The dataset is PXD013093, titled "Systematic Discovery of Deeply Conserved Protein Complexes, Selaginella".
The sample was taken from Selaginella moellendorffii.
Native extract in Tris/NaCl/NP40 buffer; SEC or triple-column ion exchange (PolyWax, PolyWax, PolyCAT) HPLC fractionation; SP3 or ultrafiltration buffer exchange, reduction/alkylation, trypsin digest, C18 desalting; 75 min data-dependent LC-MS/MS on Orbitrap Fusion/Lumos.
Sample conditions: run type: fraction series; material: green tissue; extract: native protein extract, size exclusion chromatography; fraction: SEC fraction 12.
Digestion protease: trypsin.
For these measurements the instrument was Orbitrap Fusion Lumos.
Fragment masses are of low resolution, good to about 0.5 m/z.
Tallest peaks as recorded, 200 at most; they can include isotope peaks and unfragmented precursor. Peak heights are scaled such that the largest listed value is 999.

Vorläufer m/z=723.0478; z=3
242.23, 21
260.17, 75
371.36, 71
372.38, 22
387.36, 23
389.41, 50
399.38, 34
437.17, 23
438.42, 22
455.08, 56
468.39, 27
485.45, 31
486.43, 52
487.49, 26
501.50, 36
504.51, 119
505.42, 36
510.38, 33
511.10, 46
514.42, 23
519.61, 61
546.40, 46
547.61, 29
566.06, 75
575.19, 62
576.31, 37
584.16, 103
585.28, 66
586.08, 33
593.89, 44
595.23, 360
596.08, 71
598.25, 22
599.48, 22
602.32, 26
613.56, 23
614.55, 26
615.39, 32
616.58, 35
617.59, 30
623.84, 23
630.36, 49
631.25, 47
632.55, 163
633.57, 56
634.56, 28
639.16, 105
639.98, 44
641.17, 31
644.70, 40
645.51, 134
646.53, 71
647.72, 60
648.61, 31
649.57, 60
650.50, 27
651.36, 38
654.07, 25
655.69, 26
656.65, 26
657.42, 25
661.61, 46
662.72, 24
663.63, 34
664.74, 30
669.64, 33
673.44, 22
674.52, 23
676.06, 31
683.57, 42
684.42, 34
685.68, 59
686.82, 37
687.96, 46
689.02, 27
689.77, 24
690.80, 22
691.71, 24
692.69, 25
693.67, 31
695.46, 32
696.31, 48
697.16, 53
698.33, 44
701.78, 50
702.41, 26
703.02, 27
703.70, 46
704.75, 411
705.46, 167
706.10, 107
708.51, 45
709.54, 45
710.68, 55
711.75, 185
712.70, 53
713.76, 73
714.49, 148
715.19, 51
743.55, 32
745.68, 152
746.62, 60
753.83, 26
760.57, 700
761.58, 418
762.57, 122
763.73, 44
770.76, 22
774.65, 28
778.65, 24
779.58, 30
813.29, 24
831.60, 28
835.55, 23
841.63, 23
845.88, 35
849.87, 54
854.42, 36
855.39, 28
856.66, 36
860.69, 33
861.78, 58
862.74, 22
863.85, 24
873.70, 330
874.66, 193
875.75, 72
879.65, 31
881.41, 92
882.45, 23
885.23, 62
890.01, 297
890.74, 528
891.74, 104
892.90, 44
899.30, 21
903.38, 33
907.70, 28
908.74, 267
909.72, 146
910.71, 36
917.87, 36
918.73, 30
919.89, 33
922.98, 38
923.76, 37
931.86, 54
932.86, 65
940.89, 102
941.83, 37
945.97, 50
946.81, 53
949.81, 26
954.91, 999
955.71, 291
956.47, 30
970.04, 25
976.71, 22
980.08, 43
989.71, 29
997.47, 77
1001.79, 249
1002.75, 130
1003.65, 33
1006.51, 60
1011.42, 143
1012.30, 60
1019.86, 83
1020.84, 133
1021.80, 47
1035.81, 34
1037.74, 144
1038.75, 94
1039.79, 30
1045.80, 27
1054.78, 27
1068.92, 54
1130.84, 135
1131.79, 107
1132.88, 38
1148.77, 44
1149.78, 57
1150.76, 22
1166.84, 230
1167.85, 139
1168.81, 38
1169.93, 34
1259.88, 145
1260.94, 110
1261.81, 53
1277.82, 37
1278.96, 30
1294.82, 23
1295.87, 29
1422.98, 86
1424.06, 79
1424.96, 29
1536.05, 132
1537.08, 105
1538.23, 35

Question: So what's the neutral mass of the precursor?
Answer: 2166.122 Da, calculated as (m/z − 1.00728) × 3.

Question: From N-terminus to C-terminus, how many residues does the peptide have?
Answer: The peptide has 17 residues.

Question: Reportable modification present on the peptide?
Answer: None to report.

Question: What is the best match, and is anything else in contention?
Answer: RLEFVDIQEEYIKDELK - 99%

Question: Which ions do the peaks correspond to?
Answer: 389.41 is y3; 399.38 is b3; 504.51 is y4; 505.42 is y4 M+1; 584.16 is y9++; 632.55 is y5; 633.57 is y5 M+1; 639.16 is y10-H2O++; 645.51 is b5; 646.53 is b5 M+1; 704.75 is y11++; 745.68 is y6; 746.62 is y6 M+1; 760.57 is b6; 761.58 is b6 M+1; 873.70 is b7; 874.66 is b7 M+1; 881.41 is b14-H2O++; 890.01 is b14++; 908.74 is y7; 909.72 is y7 M+1; 940.89 is y15-H2O++; 954.91 is b15++; 1001.79 is b8; 1002.75 is b8 M+1; 1011.42 is b16++; 1037.74 is y8; 1038.75 is y8 M+1; 1130.84 is b9; 1131.79 is b9 M+1; 1166.84 is y9; 1167.85 is y9 M+1; 1259.88 is b10; 1260.94 is b10 M+1; 1294.82 is y10; 1422.98 is b11; 1424.06 is b11 M+1; 1536.05 is b12; 1537.08 is b12 M+1

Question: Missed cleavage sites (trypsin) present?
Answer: Cleavage did not occur after R1 and K13; the total is 2.

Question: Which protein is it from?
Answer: 26S proteasome regulatory subunit 6B homolog (SELMODRAFT_163630, D8QPT3), residues 40 to 56.

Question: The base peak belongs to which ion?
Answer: The ion b15++ gives the peak at m/z 954.91; it corresponds to the first 15 residues (RLEFVDIQEEYIKDE), charge 2+.

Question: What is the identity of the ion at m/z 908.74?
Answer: Peak at m/z 908.74, assigned y7: the last 7 residues (YIKDELK), charge 1+.